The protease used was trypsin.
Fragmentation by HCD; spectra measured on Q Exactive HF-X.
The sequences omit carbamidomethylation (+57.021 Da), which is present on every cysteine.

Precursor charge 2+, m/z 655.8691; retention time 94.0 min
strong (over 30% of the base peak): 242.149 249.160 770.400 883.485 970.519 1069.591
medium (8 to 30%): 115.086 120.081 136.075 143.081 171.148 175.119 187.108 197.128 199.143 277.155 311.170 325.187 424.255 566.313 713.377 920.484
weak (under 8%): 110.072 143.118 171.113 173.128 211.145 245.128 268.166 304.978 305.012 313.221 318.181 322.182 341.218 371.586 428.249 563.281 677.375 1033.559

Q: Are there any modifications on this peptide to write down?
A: No.

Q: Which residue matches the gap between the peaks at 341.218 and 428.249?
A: The residue matching the gap of 87.031 is serine (S), residue mass 87.032.

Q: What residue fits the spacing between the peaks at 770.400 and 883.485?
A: The gap is 113.085, which matches leucine or isoleucine (L/I), residue mass 113.084.

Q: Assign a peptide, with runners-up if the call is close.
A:
* AAVVSLGFLMFR (0.99)

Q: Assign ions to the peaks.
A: 115.09 [a(2)], 120.08 [F immonium], 143.08 [b(2)], 143.12 [AV-CO internal], 171.11 [AV internal], 171.15 [VV-CO internal], 175.12 [y(1)], 187.11 [VS internal], 199.14 [VV internal], 242.15 [b(3)], 313.22 [a(4)], 318.18 [LGF internal], 322.18 [y(2)], 341.22 [b(4)], 428.25 [b(5)], 566.31 [y(4)], 713.38 [y(5)], 770.40 [y(6)], 883.49 [y(7)], 970.52 [y(8)], 1069.59 [y(9)]

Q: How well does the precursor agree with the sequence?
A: The calculated m/z is 655.8681, so the error is +1.5 ppm.